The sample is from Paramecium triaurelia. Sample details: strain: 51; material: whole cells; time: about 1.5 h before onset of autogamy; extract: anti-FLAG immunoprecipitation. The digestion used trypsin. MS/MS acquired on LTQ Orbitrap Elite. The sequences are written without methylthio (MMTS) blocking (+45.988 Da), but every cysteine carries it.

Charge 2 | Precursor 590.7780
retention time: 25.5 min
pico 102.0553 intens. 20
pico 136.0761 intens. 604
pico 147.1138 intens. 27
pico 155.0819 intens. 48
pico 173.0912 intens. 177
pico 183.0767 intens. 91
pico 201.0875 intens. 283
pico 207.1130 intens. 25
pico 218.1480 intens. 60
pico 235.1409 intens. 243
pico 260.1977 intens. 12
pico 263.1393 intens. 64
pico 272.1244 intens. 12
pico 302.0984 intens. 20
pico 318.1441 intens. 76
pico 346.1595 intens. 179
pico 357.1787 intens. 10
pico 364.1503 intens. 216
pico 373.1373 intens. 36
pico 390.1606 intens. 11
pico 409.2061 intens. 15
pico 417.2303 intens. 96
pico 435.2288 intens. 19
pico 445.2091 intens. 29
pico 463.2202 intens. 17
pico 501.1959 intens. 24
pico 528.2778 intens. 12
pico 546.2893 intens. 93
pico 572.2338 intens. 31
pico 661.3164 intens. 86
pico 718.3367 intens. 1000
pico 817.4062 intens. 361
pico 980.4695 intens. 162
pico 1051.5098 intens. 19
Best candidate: EAYVGDEAQAK
Match probability: 0.99
Also possible: none close
Modified residues: none; Formula: C50H77N13O20; Mass error: +0.6 ppm; Backbone bonds with an ion: 8 of 10
Ion assignments: y1 (147.1138); y2 (218.1480); y5 (546.2893); y6 (661.3164); y7 (718.3367); y8 (817.4062); y8++ (409.2061); y9 (980.4695); y10 (1051.5098); b2 (201.0875); b3 (364.1503); b4 (463.2202); y5-H2O (528.2778); b2-H2O (183.0767); b4-H2O (445.2091); a1 (102.0553); a2 (173.0912); int(YV) (263.1393); int(VGD) (272.1244); int(GDE) (302.0984); int(GDEA) (373.1373); Y immonium (136.0761)